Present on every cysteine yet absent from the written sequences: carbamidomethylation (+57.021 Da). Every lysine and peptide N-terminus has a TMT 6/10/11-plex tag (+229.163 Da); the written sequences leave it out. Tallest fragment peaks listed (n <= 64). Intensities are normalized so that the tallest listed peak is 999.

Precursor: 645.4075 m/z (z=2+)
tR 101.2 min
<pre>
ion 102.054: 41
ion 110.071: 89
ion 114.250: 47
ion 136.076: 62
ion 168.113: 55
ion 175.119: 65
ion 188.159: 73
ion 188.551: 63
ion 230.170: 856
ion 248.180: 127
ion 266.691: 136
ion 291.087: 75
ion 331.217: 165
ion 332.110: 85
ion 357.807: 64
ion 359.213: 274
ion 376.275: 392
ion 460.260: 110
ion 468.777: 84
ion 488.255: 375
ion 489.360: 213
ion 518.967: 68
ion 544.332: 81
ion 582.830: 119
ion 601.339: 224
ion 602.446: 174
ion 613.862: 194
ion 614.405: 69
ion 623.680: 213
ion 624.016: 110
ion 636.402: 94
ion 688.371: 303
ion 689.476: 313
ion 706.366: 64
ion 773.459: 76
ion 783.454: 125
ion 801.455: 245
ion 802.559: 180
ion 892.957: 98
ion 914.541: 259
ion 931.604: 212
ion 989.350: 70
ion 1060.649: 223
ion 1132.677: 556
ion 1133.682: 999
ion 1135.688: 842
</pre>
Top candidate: EELLSLK, probability 0.25; or EEIISLK, probability 0.25; or EELISLK, probability 0.25; or EELSLLK, probability 0.20
Fragment ions, assuming the first: Imm-E at 102.054; tag ion at 230.170; a1 at 331.217; b1 at 359.213; y1 at 376.275; a2 at 460.260; b2 at 488.255; y2 at 489.360; b3 at 601.339; precursor-H2O²⁺ at 636.402; y4 at 689.476; a5 at 773.459; b5 at 801.455; y5 at 802.559; b6 at 914.541; y6 at 931.604

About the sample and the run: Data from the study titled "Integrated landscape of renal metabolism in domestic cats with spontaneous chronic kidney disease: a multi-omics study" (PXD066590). The analysed material came from Felis catus. The sample: material: kidney medulla. Proteins were cut into peptides with trypsin. Tandem mass spectra were obtained on Orbitrap Fusion Lumos.